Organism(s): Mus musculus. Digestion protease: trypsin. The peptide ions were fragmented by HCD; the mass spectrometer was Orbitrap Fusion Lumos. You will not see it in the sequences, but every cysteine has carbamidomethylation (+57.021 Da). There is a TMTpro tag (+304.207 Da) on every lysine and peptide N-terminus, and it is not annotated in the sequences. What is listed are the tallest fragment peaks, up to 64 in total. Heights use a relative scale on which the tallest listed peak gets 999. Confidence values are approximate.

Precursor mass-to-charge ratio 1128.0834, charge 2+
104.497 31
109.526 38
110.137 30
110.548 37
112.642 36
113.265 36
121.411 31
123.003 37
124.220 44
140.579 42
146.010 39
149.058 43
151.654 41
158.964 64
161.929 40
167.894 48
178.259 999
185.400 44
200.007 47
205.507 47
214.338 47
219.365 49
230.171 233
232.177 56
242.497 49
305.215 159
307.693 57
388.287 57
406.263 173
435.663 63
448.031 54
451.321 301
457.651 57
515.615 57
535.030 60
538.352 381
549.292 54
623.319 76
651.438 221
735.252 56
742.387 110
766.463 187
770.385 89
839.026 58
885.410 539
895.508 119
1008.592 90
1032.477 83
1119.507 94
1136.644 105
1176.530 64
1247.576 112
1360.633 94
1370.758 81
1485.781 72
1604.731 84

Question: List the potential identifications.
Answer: TCGFDFSGALEDISK, 99%

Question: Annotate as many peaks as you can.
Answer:
m/z 305.215: tag ion
m/z 406.263: b1
m/z 451.321: y1
m/z 538.352: y2
m/z 623.319: b3
m/z 651.438: y3
m/z 742.387: a4
m/z 766.463: y4
m/z 770.385: b4
m/z 885.410: b5
m/z 895.508: y5
m/z 1008.592: y6
m/z 1032.477: b6
m/z 1119.507: b7
m/z 1136.644: y8
m/z 1176.530: b8
m/z 1247.576: b9
m/z 1370.758: y10
m/z 1485.781: y11
m/z 1604.731: b12

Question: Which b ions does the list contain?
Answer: b1, b3, b4, b5, b6, b7, b8, b9 and b12.

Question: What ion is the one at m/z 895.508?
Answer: The signal at m/z 895.508 is annotated y5: the last 5 residues (EDISK), charge 1+.